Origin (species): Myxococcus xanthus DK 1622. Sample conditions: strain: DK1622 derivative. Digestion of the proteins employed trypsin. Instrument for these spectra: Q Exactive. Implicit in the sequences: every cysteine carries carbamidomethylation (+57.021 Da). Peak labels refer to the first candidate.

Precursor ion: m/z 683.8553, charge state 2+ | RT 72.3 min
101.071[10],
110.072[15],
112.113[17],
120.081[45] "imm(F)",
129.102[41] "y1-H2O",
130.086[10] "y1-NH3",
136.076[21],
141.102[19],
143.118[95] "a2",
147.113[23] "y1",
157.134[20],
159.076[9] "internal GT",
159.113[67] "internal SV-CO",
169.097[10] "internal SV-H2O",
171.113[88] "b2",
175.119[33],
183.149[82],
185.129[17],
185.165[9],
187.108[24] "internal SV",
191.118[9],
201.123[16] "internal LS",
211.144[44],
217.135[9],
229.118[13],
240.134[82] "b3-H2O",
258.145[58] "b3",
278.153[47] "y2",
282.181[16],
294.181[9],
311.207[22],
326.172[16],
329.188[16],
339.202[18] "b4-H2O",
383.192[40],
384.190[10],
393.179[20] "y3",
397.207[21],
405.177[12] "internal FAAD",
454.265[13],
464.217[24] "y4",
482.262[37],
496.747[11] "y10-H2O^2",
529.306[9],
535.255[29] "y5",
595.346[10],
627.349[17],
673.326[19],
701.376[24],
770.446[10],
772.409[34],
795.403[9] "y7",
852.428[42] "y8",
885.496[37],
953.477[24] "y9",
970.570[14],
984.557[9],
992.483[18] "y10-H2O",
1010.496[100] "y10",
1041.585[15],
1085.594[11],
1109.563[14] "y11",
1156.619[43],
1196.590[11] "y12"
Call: GLSVGTGIFAADMK
Confidence: 99%
Modified residues: none
Monoisotopic mass: 1365.6962 Da
Share of listed intensity explained: 55%
Backbone bonds with an ion: 11 of 13
Protein match: D-aminoacyl-tRNA deacylase (dtd, Q1DDE5)
Neutral mass: 1365.696 Da
Stretches of unproven order: G1-L2, I8-F9